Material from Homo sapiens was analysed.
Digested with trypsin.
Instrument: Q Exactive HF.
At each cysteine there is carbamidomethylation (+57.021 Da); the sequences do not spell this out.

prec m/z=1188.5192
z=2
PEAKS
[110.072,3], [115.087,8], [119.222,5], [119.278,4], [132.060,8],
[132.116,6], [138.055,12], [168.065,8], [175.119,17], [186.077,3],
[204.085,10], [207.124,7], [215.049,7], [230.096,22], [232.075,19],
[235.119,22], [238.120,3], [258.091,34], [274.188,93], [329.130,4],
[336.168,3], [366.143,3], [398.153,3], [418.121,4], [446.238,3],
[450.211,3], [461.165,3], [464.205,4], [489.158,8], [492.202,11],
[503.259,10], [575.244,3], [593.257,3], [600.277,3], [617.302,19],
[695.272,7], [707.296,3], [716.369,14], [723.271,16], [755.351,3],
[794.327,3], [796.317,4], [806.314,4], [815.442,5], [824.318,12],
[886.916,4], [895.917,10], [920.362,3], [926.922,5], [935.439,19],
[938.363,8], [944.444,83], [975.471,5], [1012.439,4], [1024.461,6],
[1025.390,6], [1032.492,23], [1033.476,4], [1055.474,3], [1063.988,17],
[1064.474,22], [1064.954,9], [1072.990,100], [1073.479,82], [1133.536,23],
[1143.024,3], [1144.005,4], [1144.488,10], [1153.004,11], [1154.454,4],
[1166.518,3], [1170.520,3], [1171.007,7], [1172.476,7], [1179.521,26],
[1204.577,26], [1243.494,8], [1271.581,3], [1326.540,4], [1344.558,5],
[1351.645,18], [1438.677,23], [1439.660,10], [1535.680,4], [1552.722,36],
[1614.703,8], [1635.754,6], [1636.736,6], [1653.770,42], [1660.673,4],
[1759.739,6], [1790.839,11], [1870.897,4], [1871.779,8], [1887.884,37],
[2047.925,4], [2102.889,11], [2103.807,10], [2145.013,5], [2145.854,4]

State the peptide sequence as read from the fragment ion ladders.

The precursor sits at m/z 1188.5192 with charge 2+, so the neutral mass is 2375.024 Da.

y series, read from the C-terminus, beginning at water plus a proton (19.018):
y1 175.119: +156.101 = R
y2 274.188: +99.069 = V
y4 446.238: +172.050 = a gap that could be D + G
y5 503.259: +57.021 = G
y6 617.302: +114.043 = N
y7 716.369: +99.067 = V
y8 815.442: +99.073 = V
y9 975.471: +160.029 = C(+57.02)
y10 1032.492: +57.021 = G
y11 1133.536: +101.044 = T
y12 1204.577: +71.041 = A
y13 1351.645: +147.068 = F
y14 1438.677: +87.032 = S
y15 1552.722: +114.045 = N
y16 1653.770: +101.048 = T
y17 1790.839: +137.069 = H
y18 1887.884: +97.045 = P
y19 2047.925: +160.041 = C(+57.02)
MH+ exceeds the last y ion by 328.11, corresponding to an unread stretch

Take a proton (1.007) as the start and read the b series from the N-terminus:
b2 232.075: +231.068 = a gap that could be A + C(+57.02)
b3 329.130: +97.055 = P
b4 489.158: +160.028 = C(+57.02)
b6 723.271: +234.113 = a gap that could be A + Y, or F + S, or H + P
b7 824.318: +101.047 = T
b8 938.363: +114.045 = N
b9 1025.390: +87.027 = S
b11 1243.494: +218.104 = a gap that could be A + F
b12 1344.558: +101.064 = T
b 1660.673: +316.115 = a gap that could be C(+57.02) + R
b 1759.739: +99.066 = V

Combined: [231.068]PCPHTNSFATGCVVNG[172.050]VR. These steps give only the mass of each gap.

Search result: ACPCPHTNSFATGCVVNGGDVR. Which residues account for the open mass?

231.068 Da is AC(+57.02), whose residues add up to 231.068.
172.050 Da is GD, whose residues add up to 172.048.
The peptide's calculated mass is 2375.021 Da.

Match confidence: almost certain
Marked peaks:
  110.072 Imm-H
  175.119 y1
  207.124 int PH-CO
  230.096 int CP-CO
  232.075 b2
  235.119 int PH
  258.091 int CP
  274.188 y2
  329.130 b3
  336.168 int PHT
  418.121 int CPC
  446.238 y4
  450.211 int PHTN
  461.165 a4
  489.158 b4
  492.202 int PCPH
  503.259 y5
  600.277 y6-NH3
  617.302 y6
  695.272 a6
  707.296 int PCPHTN
  716.369 y7
  723.271 b6
  806.314 b7-H2O
  815.442 y8
  824.318 b7
  886.916 y17-H2O++
  895.917 y17++
  935.439 y18-H2O++
  938.363 b8
  944.444 y18++
  975.471 y9
  1024.461 y19++
  1025.390 b9
  1032.492 y10
  1063.988 y20-H2O++
  1064.474 y20-NH3++
  1072.990 y20++
  1133.536 y11
  1144.005 y21-H2O++
  1144.488 y21-NH3++
  1153.004 y21++
  1154.454 b10-H2O
  1179.521 parent-H2O++
  1204.577 y12
  1243.494 b11
  1326.540 b12-H2O
  1344.558 b12
  1351.645 y13
  1438.677 y14
  1552.722 y15
  1635.754 y16-H2O
  1636.736 y16-NH3
  1653.770 y16
  1660.673 b15
  1759.739 b16
  1790.839 y17
  1887.884 y18
  2047.925 y19